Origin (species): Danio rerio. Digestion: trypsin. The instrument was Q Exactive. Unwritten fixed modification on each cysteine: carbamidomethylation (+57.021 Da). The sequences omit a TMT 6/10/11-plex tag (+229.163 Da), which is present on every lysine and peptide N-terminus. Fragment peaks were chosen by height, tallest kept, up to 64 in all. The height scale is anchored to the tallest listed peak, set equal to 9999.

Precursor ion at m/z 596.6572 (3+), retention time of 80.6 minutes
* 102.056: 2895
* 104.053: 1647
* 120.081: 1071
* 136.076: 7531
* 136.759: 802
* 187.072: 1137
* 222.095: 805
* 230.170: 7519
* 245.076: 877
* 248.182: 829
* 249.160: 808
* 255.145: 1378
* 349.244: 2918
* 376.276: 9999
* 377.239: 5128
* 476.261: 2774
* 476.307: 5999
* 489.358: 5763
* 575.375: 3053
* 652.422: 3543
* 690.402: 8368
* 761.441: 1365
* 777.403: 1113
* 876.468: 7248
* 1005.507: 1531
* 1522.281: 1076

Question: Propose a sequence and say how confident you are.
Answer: FVVDADEMYLK
P(correct): 0.99
Competing matches: none

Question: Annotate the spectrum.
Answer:
376.276: y1
489.358: y2
652.422: y3
377.239: b1
476.307: b2
575.375: b3
690.402: b4
761.441: b5
876.468: b6
1005.507: b7
349.244: a1
187.072: int. DA
245.076: int. DE
102.056: Imm-E
104.053: Imm-M
120.081: Imm-F
136.076: Imm-Y
230.170: intact tag

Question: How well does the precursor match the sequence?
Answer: Error in ppm: -4.7 (calculated m/z 596.6600).

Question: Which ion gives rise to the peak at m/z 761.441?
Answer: The peak at m/z 761.441 comes from b5, that is, the first 5 residues (FVVDA), charge 1+.